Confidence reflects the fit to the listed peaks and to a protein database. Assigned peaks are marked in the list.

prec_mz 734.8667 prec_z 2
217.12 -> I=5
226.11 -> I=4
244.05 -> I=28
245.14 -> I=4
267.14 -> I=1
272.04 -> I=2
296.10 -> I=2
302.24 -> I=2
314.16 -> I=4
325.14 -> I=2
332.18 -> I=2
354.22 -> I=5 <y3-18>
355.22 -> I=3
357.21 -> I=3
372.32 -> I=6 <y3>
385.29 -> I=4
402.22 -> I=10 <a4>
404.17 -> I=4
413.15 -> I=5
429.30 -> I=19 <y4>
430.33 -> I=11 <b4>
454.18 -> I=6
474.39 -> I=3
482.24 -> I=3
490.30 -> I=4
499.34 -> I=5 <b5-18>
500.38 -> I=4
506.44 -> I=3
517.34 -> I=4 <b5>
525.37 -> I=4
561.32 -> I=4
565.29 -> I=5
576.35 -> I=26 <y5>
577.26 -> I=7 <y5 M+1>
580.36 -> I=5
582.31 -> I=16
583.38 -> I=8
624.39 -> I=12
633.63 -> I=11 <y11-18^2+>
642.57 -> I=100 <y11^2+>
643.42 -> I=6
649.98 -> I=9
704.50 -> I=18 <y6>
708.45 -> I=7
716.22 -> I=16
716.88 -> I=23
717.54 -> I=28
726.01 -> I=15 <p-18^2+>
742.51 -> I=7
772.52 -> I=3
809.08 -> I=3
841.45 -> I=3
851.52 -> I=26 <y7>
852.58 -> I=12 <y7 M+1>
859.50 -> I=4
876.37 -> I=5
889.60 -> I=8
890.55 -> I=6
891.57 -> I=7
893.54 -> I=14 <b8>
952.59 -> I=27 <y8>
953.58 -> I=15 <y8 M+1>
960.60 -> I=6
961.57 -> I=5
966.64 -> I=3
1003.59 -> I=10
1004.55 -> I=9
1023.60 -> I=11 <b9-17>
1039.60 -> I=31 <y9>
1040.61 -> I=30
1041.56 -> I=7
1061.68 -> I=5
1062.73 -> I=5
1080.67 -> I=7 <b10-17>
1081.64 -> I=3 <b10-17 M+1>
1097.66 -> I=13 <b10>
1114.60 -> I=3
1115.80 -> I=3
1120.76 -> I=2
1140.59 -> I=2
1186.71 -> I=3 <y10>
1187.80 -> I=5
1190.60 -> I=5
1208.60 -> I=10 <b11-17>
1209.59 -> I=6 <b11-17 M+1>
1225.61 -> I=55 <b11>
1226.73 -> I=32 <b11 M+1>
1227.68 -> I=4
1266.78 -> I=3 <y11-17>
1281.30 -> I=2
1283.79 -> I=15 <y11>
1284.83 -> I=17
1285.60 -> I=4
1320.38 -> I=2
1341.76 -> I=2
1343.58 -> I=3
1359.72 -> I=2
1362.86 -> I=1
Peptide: [Carbamidomethyl]-AGPFSTFQFGQPK (prob. 0.70) or other (prob. 0.30)
Measured neutral mass: 1467.719 Da

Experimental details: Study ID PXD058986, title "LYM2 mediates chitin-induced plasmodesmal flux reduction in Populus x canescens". The sample was obtained from Populus tremula x Populus alba. The sample: strain: INRA 717-1B4; material: leaf; extract: chitin bead affinity pull-down, SDS-PAGE gel slice in-gel tryptic digest. The sample was digested using trypsin. The peptides were measured on LTQ Orbitrap Velos. Fragment tolerance: 0.5 m/z.